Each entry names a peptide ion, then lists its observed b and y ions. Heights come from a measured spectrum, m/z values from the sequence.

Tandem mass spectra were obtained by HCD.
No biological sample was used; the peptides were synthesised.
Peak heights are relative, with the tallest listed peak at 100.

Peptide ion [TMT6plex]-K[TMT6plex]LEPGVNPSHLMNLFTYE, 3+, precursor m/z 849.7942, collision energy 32
148.0604 = 10 [y(1)],
311.1237 = 59 [y(2)],
350.7597 = 7 [b(2)^2+],
412.1714 = 10 [y(3)],
415.2810 = 86 [b(3)^2+],
492.3181 = 14 [b(5)^2+],
541.8524 = 28 [b(6)^2+],
559.2399 = 3 [y(4)],
587.4281 = 7 [b(1)],
598.8738 = 90 [b(7)^2+],
647.4002 = 7 [b(8)^2+],
690.9162 = 100 [b(9)^2+],
700.5121 = 3 [b(2)],
759.4457 = 76 [b(10)^2+],
815.9877 = 48 [b(11)^2+],
829.5547 = 24 [b(3)],
881.5079 = 24 [b(12)^2+],
938.5294 = 45 [b(13)^2+],
995.0714 = 28 [b(14)^2+],
1068.6056 = 10 [b(15)^2+],
1082.6974 = 7 [b(6)],
1196.7404 = 14 [b(7)],
1380.8251 = 7 [b(9)]

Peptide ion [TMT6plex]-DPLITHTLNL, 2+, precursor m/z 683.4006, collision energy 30
132.1019 = 2 [y(1)],
246.1448 = 11 [y(2)],
345.1971 = 30 [b(1)],
453.7660 = 37 [b(6)^2+],
504.2898 = 100 [b(7)^2+],
511.3057 = 4 [y(9)^2+],
555.3340 = 8 [b(3)],
560.8318 = 31 [b(8)^2+],
597.3355 = 7 [y(5)],
617.8533 = 66 [b(9)^2+],
668.4180 = 30 [b(4)],
698.3832 = 8 [y(6)],
769.4657 = 31 [b(5)],
906.5247 = 9 [b(6)],
1007.5723 = 3 [b(7)],
1021.6041 = 5 [y(9)]

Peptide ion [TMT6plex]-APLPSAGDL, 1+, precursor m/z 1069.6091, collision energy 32
247.1288 = 2 [y(2)],
301.2073 = 68 [b(1)],
304.1503 = 2 [y(3)],
375.1874 = 6 [y(4)],
398.2601 = 24 [b(2)],
462.2195 = 4 [y(5)],
511.3441 = 100 [b(3)],
559.2722 = 91 [y(6)],
672.3563 = 6 [y(7)],
695.4290 = 15 [b(5)],
766.4661 = 12 [b(6)],
769.4091 = 33 [y(8)],
823.4875 = 6 [b(7)],
938.5145 = 28 [b(8)]

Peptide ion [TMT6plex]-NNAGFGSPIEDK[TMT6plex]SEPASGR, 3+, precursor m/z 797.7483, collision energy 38
175.1190 = 33 [y(1)],
232.1404 = 9 [y(2)],
319.1725 = 10 [y(3)],
344.2131 = 44 [b(1)],
390.2096 = 5 [y(4)],
458.2561 = 48 [b(2)],
487.2623 = 100 [y(5)],
529.2932 = 26 [b(3)],
530.8011 = 20 [y(8)^2+],
586.3146 = 53 [b(4)],
588.3145 = 6 [y(9)^2+],
616.3049 = 7 [y(6)],
652.8358 = 2 [y(10)^2+],
703.3369 = 12 [y(7)],
733.3831 = 16 [b(5)],
757.9042 = 4 [y(12)^2+],
790.4045 = 27 [b(6)],
801.4202 = 2 [y(13)^2+],
829.9310 = 2 [y(14)^2+],
877.4365 = 20 [b(7)],
888.4700 = 4 [b(13)^2+],
903.4652 = 14 [y(15)^2+],
931.9760 = 1 [y(16)^2+],
952.9913 = 1 [b(14)^2+],
967.4945 = 1 [y(17)^2+],
1001.5178 = 3 [b(15)^2+],
1060.5948 = 12 [y(8)],
1087.5734 = 3 [b(9)],
1109.0630 = 1 [b(18)^2+],
1175.6218 = 3 [y(9)],
1216.6160 = 2 [b(10)],
1304.6644 = 3 [y(10)],
1331.6429 = 4 [b(11)],
1417.7484 = 1 [y(11)],
1514.8011 = 4 [y(12)],
1658.8547 = 2 [y(14)]

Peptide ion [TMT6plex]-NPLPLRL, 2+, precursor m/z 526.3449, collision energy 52
288.2030 = 5 [y(2)],
344.2131 = 100 [b(1)],
401.2871 = 1 [y(3)],
441.2659 = 22 [b(2)],
498.3398 = 9 [y(4)],
554.3500 = 19 [b(3)],
708.4767 = 3 [y(6)]

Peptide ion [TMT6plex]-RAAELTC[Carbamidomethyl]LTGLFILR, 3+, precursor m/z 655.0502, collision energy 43
175.1190 = 91 [y(1)],
193.6393 = 11 [b(1)^2+],
229.1579 = 5 [b(2)^2+],
264.6764 = 8 [b(3)^2+],
288.2030 = 16 [y(2)],
329.1977 = 100 [b(4)^2+],
385.7397 = 20 [b(5)^2+],
386.2713 = 11 [b(1)],
401.2871 = 14 [y(3)],
436.2636 = 21 [b(6)^2+],
457.3084 = 5 [b(2)],
516.2789 = 33 [b(7)^2+],
528.3455 = 10 [b(3)],
548.3555 = 26 [y(4)],
572.8209 = 10 [b(8)^2+],
623.3448 = 8 [b(9)^2+],
651.8555 = 19 [b(10)^2+],
657.3881 = 48 [b(4)],
661.4396 = 11 [y(5)],
718.4610 = 50 [y(6)],
770.4722 = 14 [b(5)],
819.5087 = 72 [y(7)],
871.5199 = 11 [b(6)],
932.5928 = 23 [y(8)],
1031.5505 = 9 [b(7)],
1092.6234 = 17 [y(9)],
1193.6711 = 10 [y(10)],
1302.7037 = 6 [b(10)],
1306.7551 = 4 [y(11)]

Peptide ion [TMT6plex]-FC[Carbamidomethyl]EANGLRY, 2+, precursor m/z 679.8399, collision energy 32
182.0812 = 17 [y(1)],
338.1823 = 15 [y(2)],
377.2386 = 37 [b(1)],
508.2878 = 92 [y(4)],
537.2693 = 34 [b(2)],
589.3029 = 100 [b(8)^2+],
622.3307 = 12 [y(5)],
666.3119 = 92 [b(3)],
693.3679 = 64 [y(6)],
737.3490 = 66 [b(4)],
822.4105 = 16 [y(7)],
851.3919 = 52 [b(5)],
908.4134 = 85 [b(6)],
982.4411 = 70 [y(8)],
1021.4974 = 69 [b(7)]

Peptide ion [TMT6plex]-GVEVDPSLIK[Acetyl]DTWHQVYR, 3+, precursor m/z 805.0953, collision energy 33
175.1190 = 17 [y(1)],
338.1823 = 12 [y(2)],
386.2601 = 7 [b(2)],
437.2507 = 13 [y(3)],
444.7274 = 7 [y(6)^2+],
515.3027 = 12 [b(3)],
552.7647 = 10 [y(8)^2+],
565.3093 = 22 [y(4)],
614.3711 = 14 [b(4)],
637.8174 = 14 [y(9)^2+],
694.3595 = 11 [y(10)^2+],
702.3682 = 29 [y(5)],
729.3980 = 100 [b(5)],
842.9439 = 27 [y(13)^2+],
888.4475 = 16 [y(6)],
913.4828 = 33 [b(7)],
989.0176 = 7 [b(15)^2+],
989.4952 = 26 [y(7)],
1026.5669 = 30 [b(8)],
1038.5518 = 7 [b(16)^2+],
1104.5221 = 35 [y(8)],
1139.6510 = 15 [b(9)],
1274.6277 = 34 [y(9)],
1387.7117 = 18 [y(10)]

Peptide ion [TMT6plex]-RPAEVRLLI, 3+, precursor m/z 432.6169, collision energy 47
132.1019 = 21 [y(1)],
193.6393 = 15 [b(1)^2+],
242.1657 = 1 [b(2)^2+],
245.1860 = 10 [y(2)],
277.6842 = 11 [b(3)^2+],
342.2055 = 100 [b(4)^2+],
386.2713 = 15 [b(1)],
391.7397 = 24 [b(5)^2+],
469.7903 = 2 [b(6)^2+],
483.3241 = 2 [b(2)],
514.3712 = 5 [y(4)],
554.3612 = 1 [b(3)],
613.4396 = 17 [y(5)],
683.4038 = 18 [b(4)],
742.4822 = 7 [y(6)],
782.4722 = 13 [b(5)],
813.5193 = 7 [y(7)],
910.5720 = 11 [y(8)]

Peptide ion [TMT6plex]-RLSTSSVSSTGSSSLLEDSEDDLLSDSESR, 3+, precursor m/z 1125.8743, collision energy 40
175.1190 = 35 [y(1)],
262.1510 = 68 [y(2)],
386.2713 = 10 [b(1)],
387.7372 = 4 [b(5)^2+],
431.2532 = 16 [b(6)^2+],
478.2256 = 100 [y(4)],
480.7874 = 10 [b(7)^2+],
524.3034 = 23 [b(8)^2+],
567.8195 = 13 [b(9)^2+],
593.2526 = 11 [y(5)],
618.3433 = 15 [b(10)^2+],
646.8540 = 29 [b(11)^2+],
680.2845 = 33 [y(6)],
690.3701 = 26 [b(12)^2+],
733.8860 = 21 [b(13)^2+],
777.4020 = 20 [b(14)^2+],
793.3687 = 24 [y(7)],
861.4991 = 18 [b(6)],
906.4527 = 60 [y(8)],
960.5676 = 15 [b(7)],
1021.4796 = 36 [y(9)],
1047.5996 = 14 [b(8)],
1134.6316 = 9 [b(9)],
1136.5066 = 17 [y(10)],
1265.5492 = 8 [y(11)],
1292.7008 = 9 [b(11)],
1352.5812 = 29 [y(12)],
1467.6082 = 19 [y(13)],
1553.7969 = 8 [b(14)],
1596.6508 = 12 [y(14)]

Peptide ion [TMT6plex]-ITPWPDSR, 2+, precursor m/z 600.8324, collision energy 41
175.1190 = 18 [y(1)],
262.1510 = 100 [y(2)],
343.2543 = 26 [b(1)],
444.3019 = 29 [b(2)],
474.2307 = 7 [y(4)],
541.3547 = 1 [b(3)],
660.3100 = 2 [y(5)],
727.4340 = 7 [b(4)],
757.3628 = 9 [y(6)],
858.4105 = 4 [y(7)],
939.5137 = 3 [b(6)]

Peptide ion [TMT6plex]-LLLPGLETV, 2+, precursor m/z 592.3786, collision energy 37
118.0863 = 10 [y(1)],
219.1339 = 35 [y(2)],
343.2543 = 21 [b(1)],
456.3383 = 58 [b(2)],
569.4224 = 100 [b(3)],
615.3348 = 2 [y(6)],
666.4752 = 2 [b(4)],
723.4966 = 65 [b(5)],
836.5807 = 20 [b(6)],
965.6233 = 9 [b(7)]

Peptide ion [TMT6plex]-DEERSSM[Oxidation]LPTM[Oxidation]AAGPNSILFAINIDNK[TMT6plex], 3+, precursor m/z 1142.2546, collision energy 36
345.1971 = 17 [b(1)],
376.2757 = 33 [y(1)],
380.1954 = 2 [b(4)^2+],
467.2274 = 1 [b(6)^2+],
473.2820 = 7 [y(6)^2+],
474.2397 = 9 [b(2)],
490.3187 = 100 [y(2)],
540.7451 = 4 [b(7)^2+],
582.3347 = 1 [y(8)^2+],
597.2871 = 4 [b(8)^2+],
603.2823 = 7 [b(3)],
605.3456 = 57 [y(3)],
645.8135 = 3 [b(9)^2+],
696.3373 = 6 [b(10)^2+],
718.4297 = 32 [y(4)],
759.3834 = 10 [b(4)],
769.8550 = 7 [b(11)^2+],
805.3736 = 17 [b(12)^2+],
832.4726 = 83 [y(5)],
840.8922 = 11 [b(13)^2+],
846.4155 = 3 [b(5)],
869.4029 = 10 [b(14)^2+],
933.4475 = 5 [b(6)],
945.5566 = 51 [y(6)],
974.9507 = 8 [b(16)^2+],
1016.5938 = 61 [y(7)],
1018.4667 = 12 [b(17)^2+],
1068.0720 = 17 [y(18)^2+],
1075.0088 = 10 [b(18)^2+],
1080.4829 = 5 [b(7)],
1131.5508 = 13 [b(19)^2+],
1163.6622 = 61 [y(8)],
1193.5670 = 14 [b(8)],
1205.0850 = 5 [b(20)^2+],
1240.6036 = 3 [b(21)^2+],
1276.7462 = 47 [y(9)],
1290.1742 = 2 [y(22)^2+],
1389.8303 = 7 [y(10)],
1410.7091 = 2 [b(24)^2+],
1411.7407 = 2 [y(24)^2+],
1476.8623 = 6 [y(11)],
1590.9053 = 2 [y(12)],
1680.7771 = 2 [b(13)],
1687.9580 = 3 [y(13)],
1744.9795 = 4 [y(14)]